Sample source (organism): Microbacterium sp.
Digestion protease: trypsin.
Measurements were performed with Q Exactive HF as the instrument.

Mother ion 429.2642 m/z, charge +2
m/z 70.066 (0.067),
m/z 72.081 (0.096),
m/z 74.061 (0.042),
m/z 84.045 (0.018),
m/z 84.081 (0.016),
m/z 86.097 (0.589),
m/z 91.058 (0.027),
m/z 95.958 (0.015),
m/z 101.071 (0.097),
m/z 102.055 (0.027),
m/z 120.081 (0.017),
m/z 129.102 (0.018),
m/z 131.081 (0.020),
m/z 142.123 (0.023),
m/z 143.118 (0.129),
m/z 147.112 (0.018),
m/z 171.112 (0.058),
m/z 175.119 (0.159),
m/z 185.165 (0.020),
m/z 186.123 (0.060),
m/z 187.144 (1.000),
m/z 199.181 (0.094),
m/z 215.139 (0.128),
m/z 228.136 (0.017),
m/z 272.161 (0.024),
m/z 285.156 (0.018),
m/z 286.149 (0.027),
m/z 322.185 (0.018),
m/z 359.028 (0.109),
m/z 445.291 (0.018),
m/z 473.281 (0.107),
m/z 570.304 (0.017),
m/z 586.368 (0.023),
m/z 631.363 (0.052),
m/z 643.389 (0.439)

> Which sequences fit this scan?
1. TIGLGLQR (prob. 98%)

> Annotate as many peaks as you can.
74.061: a1, 84.045: Q-NH3 immonium, 86.097: L/I immonium, 101.071: Q immonium, 143.118: int IG-CO, 171.112: int IG, 175.119: y1, 187.144: a2, 215.139: b2, 228.136: int GLG, 272.161: b3, 286.149: y2-NH3, 473.281: y4, 586.368: y5, 643.389: y6

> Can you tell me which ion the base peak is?
At m/z 187.144: a2, corresponding to the first 2 residues (TI), charge 1+, minus CO.